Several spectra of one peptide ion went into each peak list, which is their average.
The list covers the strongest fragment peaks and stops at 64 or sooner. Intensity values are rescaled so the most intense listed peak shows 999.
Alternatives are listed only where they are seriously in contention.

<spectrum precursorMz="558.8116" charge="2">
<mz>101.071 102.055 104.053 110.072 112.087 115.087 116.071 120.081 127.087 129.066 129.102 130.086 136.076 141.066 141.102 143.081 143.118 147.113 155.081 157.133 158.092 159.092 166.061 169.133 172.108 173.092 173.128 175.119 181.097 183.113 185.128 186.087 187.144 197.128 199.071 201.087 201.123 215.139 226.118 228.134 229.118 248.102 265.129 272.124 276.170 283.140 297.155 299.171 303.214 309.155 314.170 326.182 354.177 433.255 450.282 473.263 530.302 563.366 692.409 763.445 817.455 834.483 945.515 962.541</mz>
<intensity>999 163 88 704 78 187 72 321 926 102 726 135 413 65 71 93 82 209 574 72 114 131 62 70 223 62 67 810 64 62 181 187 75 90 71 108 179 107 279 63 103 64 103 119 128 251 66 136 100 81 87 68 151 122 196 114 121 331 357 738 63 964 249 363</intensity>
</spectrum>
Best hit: GPQAAEIFKR
Reliability: 99%
Modified residues: none
Formula: C50H81N15O14
Intensity explained: 66%
Protein match: Molybdate-binding protein ModA (modA, P37329)
Species: Escherichia coli
Order taken from the database: none
Ions assigned:
* 101.071 = Q immonium
* 834.483 = y7
* 127.087 = a2
* 175.119 = y1
* 763.445 = y6
* 155.081 = b2
* 962.541 = y8
* 692.409 = y5
* 563.366 = y4
* 120.081 = F immonium
* 226.118 = internal PQ
* 283.140 = b3
* 945.515 = y8-NH3
* 450.282 = y3
* 115.087 = internal AA-CO
* 102.055 = E immonium
* 354.177 = b4
* 276.170 = internal FK
* 433.255 = y3-NH3
* 530.302 = y9++
* 272.124 = internal AAE
* 473.263 = y8-NH3++
* 158.092 = y1-NH3
* 201.087 = internal AE
* 265.129 = b3-H2O
* 303.214 = y2
* 143.081 = internal AA
* 314.170 = internal AEI
* 112.087 = R-NH3 immonium
* 326.182 = a4
* 297.155 = internal PQA
* 817.455 = y7-NH3
* 173.092 = internal AE-CO

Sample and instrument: The sample under study is from Escherichia coli. Peptide fragmentation: HCD.